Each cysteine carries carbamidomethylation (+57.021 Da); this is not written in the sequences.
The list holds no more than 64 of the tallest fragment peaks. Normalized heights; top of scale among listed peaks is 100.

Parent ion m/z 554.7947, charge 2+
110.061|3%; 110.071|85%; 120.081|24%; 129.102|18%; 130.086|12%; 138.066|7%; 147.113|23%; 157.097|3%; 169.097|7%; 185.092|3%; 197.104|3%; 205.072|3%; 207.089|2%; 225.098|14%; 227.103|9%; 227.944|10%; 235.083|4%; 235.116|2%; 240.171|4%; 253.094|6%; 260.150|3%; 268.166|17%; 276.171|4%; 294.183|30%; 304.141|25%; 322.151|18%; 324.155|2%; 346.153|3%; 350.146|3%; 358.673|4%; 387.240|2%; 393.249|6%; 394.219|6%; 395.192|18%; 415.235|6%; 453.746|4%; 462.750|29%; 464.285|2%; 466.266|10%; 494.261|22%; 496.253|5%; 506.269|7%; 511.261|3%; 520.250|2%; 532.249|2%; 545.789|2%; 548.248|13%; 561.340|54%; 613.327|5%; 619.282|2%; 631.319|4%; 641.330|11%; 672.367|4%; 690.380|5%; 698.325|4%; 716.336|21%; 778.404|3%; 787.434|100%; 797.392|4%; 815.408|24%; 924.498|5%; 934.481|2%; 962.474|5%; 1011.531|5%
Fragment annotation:
- 147.113: y1 +K
- 294.183: y2 +F
- 393.249: y3 +V
- 464.285: y4 +A
- 561.340: y5 +P
- 690.380: y6 +E
- 787.434: y7 +P
- 394.219: y7^2
- 924.498: y8 +H
- 462.750: y8^2
- 1011.531: y9 +S
- 506.269: y9^2
- 185.092: b2 +PS
- 322.151: b3 +H
- 548.248: b5 +PE
- 716.336: b7 +PA
- 358.673: b7^2
- 815.408: b8 +V
- 962.474: b9 +F
- 129.102: y1-18
- 130.086: y1-17
- 276.171: y2-18
- 672.367: y6-18
- 453.746: y8-18^2
- 304.141: b3-18
- 698.325: b7-18
- 797.392: b8-18
- 157.097: a2
- 520.250: a5
- 934.481: a9
- 545.789: parent-18^2
- 169.097: internal-PA
- 197.104: internal-SH-28
- 207.089: internal-SH-18
- 225.098: internal-SH
- 227.103: internal-PE
- 268.166: internal-PAV
- 324.155: internal-PEP
- 395.192: internal-PEPA
- 415.235: internal-PAVF
- 494.261: internal-PEPAV
- 641.330: internal-PEPAVF
- 110.071: imm(H)
- 120.081: imm(F)
Assignment: PSHPEPAVFK
Confidence in the match: firm, 99%
Other contenders: n/a
PTMs: none
Precursor error: +3.2 ppm
Share of listed intensity explained: 89%
Backbone bonds with an ion: 9 of 9
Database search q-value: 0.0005
Peptide ends: one end was not made by the enzyme
Order not shown by the fragments: none

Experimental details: Species listed for the study: Mus musculus and Heterocephalus glaber. enzyme=trypsin. Which instrument and fragmentation? Orbitrap Exploris 480 and HCD.